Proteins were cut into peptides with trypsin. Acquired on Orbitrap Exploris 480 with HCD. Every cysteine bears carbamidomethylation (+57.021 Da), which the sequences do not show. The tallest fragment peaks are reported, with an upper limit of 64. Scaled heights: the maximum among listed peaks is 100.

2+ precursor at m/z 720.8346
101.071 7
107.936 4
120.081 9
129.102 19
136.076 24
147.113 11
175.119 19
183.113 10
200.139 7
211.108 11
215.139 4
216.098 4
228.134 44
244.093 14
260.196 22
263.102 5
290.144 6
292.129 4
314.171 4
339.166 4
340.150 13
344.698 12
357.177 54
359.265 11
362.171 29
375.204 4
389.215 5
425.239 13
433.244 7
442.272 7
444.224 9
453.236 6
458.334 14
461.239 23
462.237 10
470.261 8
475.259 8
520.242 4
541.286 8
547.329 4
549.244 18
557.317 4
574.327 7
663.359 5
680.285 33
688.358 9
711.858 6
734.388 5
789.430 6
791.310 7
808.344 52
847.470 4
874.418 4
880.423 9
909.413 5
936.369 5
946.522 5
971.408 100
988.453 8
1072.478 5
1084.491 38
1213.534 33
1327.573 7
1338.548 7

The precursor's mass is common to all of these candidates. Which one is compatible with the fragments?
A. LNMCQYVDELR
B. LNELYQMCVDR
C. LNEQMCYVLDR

B, peptide LNELYQMCVDR. How many b and y ions does each candidate match? 5 for A, 13 for B and 7 for C.

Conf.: 0.99
Peak annotations: {"101.071": "immonium Q", "136.076": "immonium Y", "175.119": "y1+", "200.139": "a2+", "211.108": "b2-NH3+", "216.098": "NE-CO internal", "228.134": "b2+", "244.093": "NE internal", "290.144": "y2+", "292.129": "YQ internal", "339.166": "b3-H2O+", "340.150": "b3-NH3+", "357.177": "b3+", "389.215": "y3+", "453.236": "b4-NH3+", "470.261": "b4+", "520.242": "NELY internal", "549.244": "y4+", "680.285": "y5+", "791.310": "y6-NH3+", "808.344": "y6+", "874.418": "b7-H2O+", "971.408": "y7+", "1084.491": "y8+", "1213.534": "y9+", "1327.573": "y10+"}